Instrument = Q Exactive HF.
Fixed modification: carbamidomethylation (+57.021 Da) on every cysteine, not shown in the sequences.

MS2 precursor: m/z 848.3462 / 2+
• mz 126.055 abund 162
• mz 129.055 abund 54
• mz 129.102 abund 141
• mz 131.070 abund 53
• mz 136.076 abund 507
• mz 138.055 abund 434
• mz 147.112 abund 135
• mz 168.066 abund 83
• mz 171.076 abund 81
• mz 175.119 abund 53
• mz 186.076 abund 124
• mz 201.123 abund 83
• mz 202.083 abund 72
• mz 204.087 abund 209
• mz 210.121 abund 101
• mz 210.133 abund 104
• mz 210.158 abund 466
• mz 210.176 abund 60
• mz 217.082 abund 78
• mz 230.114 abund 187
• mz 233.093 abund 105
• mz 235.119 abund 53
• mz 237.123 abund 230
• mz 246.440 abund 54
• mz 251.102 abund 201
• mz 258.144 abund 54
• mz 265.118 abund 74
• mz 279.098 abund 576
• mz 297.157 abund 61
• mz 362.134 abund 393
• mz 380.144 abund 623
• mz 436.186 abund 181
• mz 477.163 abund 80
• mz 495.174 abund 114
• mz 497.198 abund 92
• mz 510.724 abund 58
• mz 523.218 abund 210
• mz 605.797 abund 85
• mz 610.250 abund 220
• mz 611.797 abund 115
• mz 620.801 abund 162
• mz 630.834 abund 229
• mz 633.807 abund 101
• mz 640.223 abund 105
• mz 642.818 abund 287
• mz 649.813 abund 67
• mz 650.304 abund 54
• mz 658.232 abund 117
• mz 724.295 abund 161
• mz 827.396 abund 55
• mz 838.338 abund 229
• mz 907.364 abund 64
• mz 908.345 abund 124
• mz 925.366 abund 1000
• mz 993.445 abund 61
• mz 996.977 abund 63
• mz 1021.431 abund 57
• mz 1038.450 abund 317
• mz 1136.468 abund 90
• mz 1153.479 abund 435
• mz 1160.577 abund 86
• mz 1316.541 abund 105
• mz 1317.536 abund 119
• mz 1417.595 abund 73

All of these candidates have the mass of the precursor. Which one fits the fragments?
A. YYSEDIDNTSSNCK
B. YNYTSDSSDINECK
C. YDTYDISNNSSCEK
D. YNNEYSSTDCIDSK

C fits best. Per candidate, the matched b and y ions number 5 for A, 2 for B, 14 for C and 3 for D.

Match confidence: 0.99
Explained peaks:
| m/z | ion |
|---|---|
| 925.366 | y8 |
| 380.144 | b3 |
| 279.098 | b2 |
| 136.076 | imm(Y) |
| 1153.479 | y10 |
| 362.134 | b3-H2O |
| 1038.450 | y9 |
| 237.123 | internal TY-CO |
| 838.338 | y7 |
| 610.250 | y5 |
| 523.218 | y4 |
| 251.102 | a2 |
| 436.186 | y3 |
| 724.295 | y6 |
| 129.102 | y1-H2O |
| 147.112 | y1 |
| 908.345 | y8-NH3 |
| 1317.536 | y11 isotope |
| 658.232 | b5 |
| 495.174 | internal DTYD |
| 640.223 | b5-H2O |
| 1316.541 | y11 |
| 201.123 | internal IS |
| 217.082 | internal DT |
| 265.118 | internal TY |
| 1417.595 | y12 |
| 202.083 | internal SN |
| 907.364 | y8-H2O |
| 510.724 | y9-H2O++ |
| 1021.431 | y9-NH3 |
| 258.144 | y2-H2O |